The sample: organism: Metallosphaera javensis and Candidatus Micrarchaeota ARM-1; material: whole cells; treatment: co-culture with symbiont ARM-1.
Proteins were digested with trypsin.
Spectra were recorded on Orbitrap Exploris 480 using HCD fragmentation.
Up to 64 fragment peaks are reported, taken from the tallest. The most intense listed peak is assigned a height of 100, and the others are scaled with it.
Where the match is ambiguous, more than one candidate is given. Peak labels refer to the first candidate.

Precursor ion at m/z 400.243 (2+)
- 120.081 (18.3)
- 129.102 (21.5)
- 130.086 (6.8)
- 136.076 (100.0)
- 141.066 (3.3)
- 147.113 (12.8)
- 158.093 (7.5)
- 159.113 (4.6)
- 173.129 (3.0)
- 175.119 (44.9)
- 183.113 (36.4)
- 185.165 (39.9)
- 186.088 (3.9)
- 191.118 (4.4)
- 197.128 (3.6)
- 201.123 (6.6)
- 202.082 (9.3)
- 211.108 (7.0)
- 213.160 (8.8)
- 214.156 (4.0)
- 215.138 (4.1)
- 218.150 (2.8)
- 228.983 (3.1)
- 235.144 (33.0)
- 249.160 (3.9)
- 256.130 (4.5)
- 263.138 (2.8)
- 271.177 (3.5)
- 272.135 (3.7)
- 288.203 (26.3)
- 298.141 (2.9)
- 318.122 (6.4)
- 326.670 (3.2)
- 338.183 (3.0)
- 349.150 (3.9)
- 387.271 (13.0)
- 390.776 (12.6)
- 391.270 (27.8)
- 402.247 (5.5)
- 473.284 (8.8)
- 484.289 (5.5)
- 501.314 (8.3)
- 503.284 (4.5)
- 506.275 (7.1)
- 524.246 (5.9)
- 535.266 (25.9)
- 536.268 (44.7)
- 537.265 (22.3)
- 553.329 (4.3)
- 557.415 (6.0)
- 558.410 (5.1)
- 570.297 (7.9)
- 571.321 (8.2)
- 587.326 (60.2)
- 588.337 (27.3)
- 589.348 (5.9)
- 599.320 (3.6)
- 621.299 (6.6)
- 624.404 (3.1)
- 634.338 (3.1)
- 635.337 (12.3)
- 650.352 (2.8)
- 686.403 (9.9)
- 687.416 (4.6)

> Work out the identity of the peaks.
158.093 y1-17, 175.119 y1, 185.165 a2, 213.160 b2, 272.135 y2-17, 402.247 y3, 473.284 y4, 570.297 y5-17, 587.326 y5

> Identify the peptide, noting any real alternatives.
* LVNALNR, probability 0.95